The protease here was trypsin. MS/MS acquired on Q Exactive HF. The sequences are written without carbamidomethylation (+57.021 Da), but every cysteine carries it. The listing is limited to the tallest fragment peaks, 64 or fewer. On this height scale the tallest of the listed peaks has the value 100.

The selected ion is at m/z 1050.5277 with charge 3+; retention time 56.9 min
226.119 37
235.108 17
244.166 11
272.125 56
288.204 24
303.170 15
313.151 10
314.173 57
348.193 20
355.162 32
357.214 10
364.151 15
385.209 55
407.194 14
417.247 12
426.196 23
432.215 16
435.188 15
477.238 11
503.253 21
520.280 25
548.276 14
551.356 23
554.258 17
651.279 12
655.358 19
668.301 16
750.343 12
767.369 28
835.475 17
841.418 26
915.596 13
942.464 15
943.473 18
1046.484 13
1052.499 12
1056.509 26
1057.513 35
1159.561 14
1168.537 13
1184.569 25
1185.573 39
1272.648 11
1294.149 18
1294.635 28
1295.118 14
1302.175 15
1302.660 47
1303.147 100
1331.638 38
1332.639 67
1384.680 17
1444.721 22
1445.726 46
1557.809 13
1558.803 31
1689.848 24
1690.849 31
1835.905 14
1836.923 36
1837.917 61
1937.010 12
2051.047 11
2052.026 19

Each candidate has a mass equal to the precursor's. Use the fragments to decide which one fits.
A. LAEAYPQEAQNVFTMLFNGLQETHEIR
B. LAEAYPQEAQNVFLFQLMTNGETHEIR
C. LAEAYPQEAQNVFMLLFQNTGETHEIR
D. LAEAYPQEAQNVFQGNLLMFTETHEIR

C = LAEAYPQEAQNVFMLLFQNTGETHEIR.

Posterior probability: 99%
Annotation:
- 272.125: int(AEA)
- 288.204: y2
- 314.173: b3
- 355.162: int(PQE)
- 357.214: a4
- 364.151: int(EAY)
- 385.209: b4
- 417.247: y3
- 426.196: int(PQEA)
- 435.188: int(AEAY)
- 520.280: a5
- 548.276: b5
- 554.258: int(PQEAQ)
- 655.358: y5
- 668.301: int(PQEAQN)
- 767.369: y6-NH3
- 841.418: y7
- 942.464: y8
- 943.473: y8 M+1
- 1056.509: y9
- 1184.569: y10
- 1331.638: y11
- 1444.721: y12
- 1557.809: y13
- 1835.905: y15